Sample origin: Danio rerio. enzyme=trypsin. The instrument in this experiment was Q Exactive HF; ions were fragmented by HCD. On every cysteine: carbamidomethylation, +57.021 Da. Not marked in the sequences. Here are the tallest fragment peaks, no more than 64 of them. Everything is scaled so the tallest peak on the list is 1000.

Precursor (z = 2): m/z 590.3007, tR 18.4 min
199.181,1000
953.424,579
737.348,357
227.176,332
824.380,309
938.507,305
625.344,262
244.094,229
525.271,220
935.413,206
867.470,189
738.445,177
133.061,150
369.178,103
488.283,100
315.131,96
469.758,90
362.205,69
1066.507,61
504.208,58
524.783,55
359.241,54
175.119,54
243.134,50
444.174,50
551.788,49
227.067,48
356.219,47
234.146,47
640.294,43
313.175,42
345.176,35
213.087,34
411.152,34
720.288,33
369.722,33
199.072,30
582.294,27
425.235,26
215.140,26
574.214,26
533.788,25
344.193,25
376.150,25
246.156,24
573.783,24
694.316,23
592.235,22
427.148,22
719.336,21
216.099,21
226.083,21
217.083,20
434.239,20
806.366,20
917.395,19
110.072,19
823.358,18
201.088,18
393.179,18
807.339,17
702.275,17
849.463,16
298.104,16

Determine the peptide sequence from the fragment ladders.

The precursor is at m/z 590.3007, its charge is 2+, and its neutral mass is 1178.587 Da.

y series | from C-terminus | start H2O + H+ (19.018):
y2 234.146: +215.128 = maybe K + S; order not shown
y3 362.205: +128.059 = Q
y4 525.271: +163.066 = Y
y5 640.294: +115.023 = D
y6 737.348: +97.054 = P
y7 824.380: +87.032 = S
y8 953.424: +129.044 = E
y9 1066.507: +113.083 = L/I
The gap from the last y ion to the whole peptide (MH+) is 113.09, which corresponds to L/I

From a start of one proton (1.007), the b ions read from the N-terminal end:
b2 227.176: +226.169 = a mass that would fit L/I + L/I
b3 356.219: +129.043 = E

From these steps alone: LLESPDYQ{215.128}. Leu and Ile weigh the same, so both are written L.

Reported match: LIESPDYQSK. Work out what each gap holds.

Gap 215.128 -> SK (215.127)
Peptide mass: 1178.582 Da (calculated).

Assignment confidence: high, 99%
Labelled peaks: y2 (234.146), y3 (362.205), y4 (525.271), y5 (640.294), y6 (737.348), y6++ (369.178), y7 (824.380), y8 (953.424), y9 (1066.507), b2 (227.176), b3 (356.219), y3-H2O (344.193), y3-NH3 (345.176), y6-H2O (719.336), y7-H2O (806.366), y8-H2O (935.413), a2 (199.181), int. ES-H2O (199.072), int. PD (213.087), int. IE-CO (215.140), int. QS (216.099), int. ES (217.083), int. IE (243.134), int. PDY (376.150), int. PDYQ (504.208)
Probably co-isolated: DQAELHELAR (2+, m/z 591.30): y1 (175.119), b2 (244.094), y2 (246.156), b3 (315.131), y3 (359.241), b4 (444.174), y4 (488.283), y5 (625.344), b6 (694.316), b7 (823.358), y7 (867.470), y8 (938.507)